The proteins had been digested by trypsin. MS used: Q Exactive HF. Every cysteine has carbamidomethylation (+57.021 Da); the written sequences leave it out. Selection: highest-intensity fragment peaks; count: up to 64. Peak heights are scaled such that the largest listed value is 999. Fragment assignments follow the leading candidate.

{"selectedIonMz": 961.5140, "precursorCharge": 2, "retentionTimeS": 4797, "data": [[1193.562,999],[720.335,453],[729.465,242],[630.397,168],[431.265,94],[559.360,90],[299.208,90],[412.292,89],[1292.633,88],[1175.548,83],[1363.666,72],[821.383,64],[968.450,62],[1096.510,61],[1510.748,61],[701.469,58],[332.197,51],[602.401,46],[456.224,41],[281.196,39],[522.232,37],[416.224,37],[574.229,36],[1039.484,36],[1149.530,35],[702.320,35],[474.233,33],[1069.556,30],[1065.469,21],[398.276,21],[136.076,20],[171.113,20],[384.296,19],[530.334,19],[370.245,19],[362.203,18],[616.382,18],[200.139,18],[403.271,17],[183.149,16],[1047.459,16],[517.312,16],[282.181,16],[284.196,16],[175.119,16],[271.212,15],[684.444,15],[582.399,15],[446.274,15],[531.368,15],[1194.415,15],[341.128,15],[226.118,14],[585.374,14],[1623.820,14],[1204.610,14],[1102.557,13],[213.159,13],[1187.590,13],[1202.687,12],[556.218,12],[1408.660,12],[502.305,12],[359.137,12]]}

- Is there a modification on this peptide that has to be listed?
  The answer is no.

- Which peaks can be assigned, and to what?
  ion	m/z
int(AV)	171.11
b2	200.14
int(VL)	213.16
int(PGA)	226.12
a3	271.21
b3-18	281.20
b3-17	282.18
int(AVL)	284.20
b3	299.21
int(LFA)	332.20
int(PTC-18)	341.13
int(PTC)	359.14
y3	362.20
a4	384.30
b4	412.29
int(AVLF)	431.27
int(PGAFT)	474.23
y4	522.23
a5	531.37
b5	559.36
int(PTCSQ)	574.23
a6	602.40
b6	630.40
a7	701.47
y6-18	702.32
y6	720.34
b7	729.47
y7	821.38
y8	968.45
y9	1039.48
y10	1096.51
y11-18	1175.55
y11	1193.56
b12	1202.69
y12	1292.63
y13	1363.67
y14	1510.75
y15	1623.82

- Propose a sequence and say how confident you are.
  KAVLFAVPGAFTPTCSQK
Probability: 99%

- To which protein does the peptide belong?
  Glutaredoxin-dependent peroxiredoxin (KK1_010182, A0A151TVB0), residues 82 to 99.

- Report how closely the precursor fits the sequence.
  Calculated m/z: 961.5139; error: +0.2 ppm.